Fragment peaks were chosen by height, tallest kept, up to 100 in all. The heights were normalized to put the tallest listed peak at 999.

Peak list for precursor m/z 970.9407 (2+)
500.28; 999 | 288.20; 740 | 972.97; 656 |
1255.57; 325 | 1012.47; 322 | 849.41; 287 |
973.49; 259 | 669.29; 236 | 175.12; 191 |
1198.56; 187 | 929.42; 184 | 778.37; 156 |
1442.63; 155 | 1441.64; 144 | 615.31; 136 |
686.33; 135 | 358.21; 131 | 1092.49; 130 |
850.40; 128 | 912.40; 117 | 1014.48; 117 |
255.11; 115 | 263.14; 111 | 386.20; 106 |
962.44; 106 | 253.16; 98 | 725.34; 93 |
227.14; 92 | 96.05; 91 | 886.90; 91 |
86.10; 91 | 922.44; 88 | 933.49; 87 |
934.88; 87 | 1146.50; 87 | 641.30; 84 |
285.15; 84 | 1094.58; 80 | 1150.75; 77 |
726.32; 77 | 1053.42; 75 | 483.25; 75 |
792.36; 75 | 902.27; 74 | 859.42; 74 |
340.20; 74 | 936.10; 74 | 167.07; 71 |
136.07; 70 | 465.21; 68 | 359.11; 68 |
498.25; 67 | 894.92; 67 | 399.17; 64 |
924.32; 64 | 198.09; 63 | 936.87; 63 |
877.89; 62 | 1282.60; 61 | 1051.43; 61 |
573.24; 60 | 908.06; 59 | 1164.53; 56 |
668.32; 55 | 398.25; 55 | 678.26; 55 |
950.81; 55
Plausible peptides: {"IGGGTNWGWYAYDPDLR": "very high, 99%"}
Chemical formula: C90H121N23O26 | Monoisotopic mass: 1939.8853 Da | Error: -9.5 ppm | Intensity explained: 59% | Observed mass: 1939.867 Da | Residues whose order the peaks leave open: I1-G4, N6-W7, P14-D15
Assignments: 86.10 -> immonium L/I; 136.07 -> immonium Y; 175.12 -> y(1); 285.15 -> b(4); 288.20 -> y(2); 358.21 -> a(5); 386.20 -> b(5); 483.25 -> y(4)-NH3; 500.28 -> y(4); 615.31 -> y(5); 668.32 -> b(7)-H2O; 669.29 -> b(7)-NH3; 686.33 -> b(7); 725.34 -> b(8)-H2O; 726.32 -> b(8)-NH3; 778.37 -> y(6); 849.41 -> y(7); 912.40 -> b(9)-NH3; 929.42 -> b(9); 962.44 -> parent-NH3++; 1012.47 -> y(8); 1092.49 -> b(10); 1146.50 -> b(11)-NH3; 1198.56 -> y(9); 1255.57 -> y(10); 1441.64 -> b(13); 1442.63 -> b(13) isotope

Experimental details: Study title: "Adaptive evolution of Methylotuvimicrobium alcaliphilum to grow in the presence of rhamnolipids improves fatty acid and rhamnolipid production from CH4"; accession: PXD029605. The sample analysed here came from Methylotuvimicrobium alcaliphilum 20Z. enzyme=trypsin. Mass spectrometer used: 6550 iFunnel Q-TOF LC/MS.